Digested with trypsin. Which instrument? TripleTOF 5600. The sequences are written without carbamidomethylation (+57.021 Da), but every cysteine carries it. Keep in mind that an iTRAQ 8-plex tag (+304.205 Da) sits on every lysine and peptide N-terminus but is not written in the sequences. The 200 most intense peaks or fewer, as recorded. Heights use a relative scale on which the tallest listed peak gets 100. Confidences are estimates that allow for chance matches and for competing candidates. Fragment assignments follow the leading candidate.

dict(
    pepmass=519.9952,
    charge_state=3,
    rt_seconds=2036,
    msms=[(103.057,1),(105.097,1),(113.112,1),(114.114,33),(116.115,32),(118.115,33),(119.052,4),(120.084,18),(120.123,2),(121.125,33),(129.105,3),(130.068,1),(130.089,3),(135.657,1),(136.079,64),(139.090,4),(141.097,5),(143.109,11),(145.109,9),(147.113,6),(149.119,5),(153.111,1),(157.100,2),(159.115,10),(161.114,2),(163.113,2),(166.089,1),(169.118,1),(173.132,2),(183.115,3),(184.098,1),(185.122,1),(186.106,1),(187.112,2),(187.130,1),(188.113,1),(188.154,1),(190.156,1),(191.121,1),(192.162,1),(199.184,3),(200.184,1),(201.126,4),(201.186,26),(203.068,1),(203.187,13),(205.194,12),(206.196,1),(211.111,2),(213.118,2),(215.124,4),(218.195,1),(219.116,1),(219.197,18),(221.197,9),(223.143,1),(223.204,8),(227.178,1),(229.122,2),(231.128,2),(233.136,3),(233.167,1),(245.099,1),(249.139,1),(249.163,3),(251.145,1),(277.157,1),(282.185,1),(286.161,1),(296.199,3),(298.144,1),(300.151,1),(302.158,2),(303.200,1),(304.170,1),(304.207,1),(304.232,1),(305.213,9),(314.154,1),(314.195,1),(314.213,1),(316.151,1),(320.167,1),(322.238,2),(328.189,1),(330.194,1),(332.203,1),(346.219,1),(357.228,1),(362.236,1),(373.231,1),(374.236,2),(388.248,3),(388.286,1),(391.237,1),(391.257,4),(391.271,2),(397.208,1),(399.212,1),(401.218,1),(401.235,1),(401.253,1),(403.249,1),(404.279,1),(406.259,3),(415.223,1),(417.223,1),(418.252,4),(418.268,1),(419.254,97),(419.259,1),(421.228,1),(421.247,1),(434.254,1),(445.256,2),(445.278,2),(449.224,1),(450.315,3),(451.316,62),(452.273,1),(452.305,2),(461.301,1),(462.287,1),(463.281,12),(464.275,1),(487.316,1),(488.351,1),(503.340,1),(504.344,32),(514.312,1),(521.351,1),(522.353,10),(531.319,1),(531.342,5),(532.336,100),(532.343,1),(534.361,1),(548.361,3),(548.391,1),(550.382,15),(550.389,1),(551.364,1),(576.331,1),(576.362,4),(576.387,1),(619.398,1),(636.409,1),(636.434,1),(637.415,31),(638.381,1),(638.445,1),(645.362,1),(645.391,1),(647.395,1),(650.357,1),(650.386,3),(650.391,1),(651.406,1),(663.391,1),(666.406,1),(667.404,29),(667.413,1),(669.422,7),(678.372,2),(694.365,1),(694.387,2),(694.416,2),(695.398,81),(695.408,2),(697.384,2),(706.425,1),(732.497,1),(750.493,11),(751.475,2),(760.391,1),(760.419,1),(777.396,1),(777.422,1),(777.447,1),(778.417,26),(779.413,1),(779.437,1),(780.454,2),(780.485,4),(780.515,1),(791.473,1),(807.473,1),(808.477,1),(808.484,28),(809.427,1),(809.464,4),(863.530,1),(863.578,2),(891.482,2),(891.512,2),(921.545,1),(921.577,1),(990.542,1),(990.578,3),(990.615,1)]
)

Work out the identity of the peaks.
113.112 reporter ion
114.114 reporter ion
116.115 reporter ion
118.115 reporter ion
120.123 reporter ion
305.213 tag ion
391.257 a1
419.254 b1
451.316 y1
504.344 a2
532.336 b2
550.382 y2
619.398 y3-H2O
637.415 y3
667.404 a3
678.372 b3-NH3
695.398 b3
732.497 y4-H2O
750.493 y4
780.485 a4
808.484 b4
863.578 y5
921.577 b5
990.578 b6-H2O

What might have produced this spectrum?
NLYIISVK (confidence 99%)

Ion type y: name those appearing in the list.
y1, y2, y3, y4 and y5.

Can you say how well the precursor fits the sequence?
From the calculated m/z, 519.9990, an error of -7.3 ppm follows.

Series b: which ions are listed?
b1, b2, b3, b4 and b5.

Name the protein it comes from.
Large ribosomal subunit protein uL14 (RPL23, A0ABI8AEE6), residues 69 to 76.